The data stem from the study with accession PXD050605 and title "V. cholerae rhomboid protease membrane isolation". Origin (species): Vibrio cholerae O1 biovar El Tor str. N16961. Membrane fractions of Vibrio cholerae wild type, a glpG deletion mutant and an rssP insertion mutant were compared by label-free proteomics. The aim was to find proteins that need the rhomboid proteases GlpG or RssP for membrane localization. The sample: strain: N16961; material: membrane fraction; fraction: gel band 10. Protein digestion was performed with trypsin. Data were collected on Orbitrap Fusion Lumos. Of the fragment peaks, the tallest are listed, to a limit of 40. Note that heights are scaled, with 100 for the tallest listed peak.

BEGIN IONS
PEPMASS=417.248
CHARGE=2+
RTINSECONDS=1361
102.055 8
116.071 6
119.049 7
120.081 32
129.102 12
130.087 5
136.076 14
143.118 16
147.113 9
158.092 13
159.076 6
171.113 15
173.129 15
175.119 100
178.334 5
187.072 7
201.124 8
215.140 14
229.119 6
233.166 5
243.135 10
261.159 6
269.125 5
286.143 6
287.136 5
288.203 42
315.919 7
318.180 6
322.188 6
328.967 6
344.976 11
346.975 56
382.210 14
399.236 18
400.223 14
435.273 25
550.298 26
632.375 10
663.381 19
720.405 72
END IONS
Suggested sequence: LGLDLFR
ID confidence: almost certain
Elemental formula: C39H64N10O10
Explained intensity: 52%
Bond coverage: 6 of 6
Protein match: D-amino acid dehydrogenase (dadA, Q9KTV1)
Measured neutral mass: 832.481 Da
Marked peaks:
  120.081 F immonium
  143.118 a2
  158.092 y1-NH3
  171.113 b2
  175.119 y1
  201.124 int LD-CO
  229.119 int LD
  233.166 int LF-CO
  261.159 int LF
  322.188 y2
  435.273 y3
  550.298 y4
  663.381 y5
  720.405 y6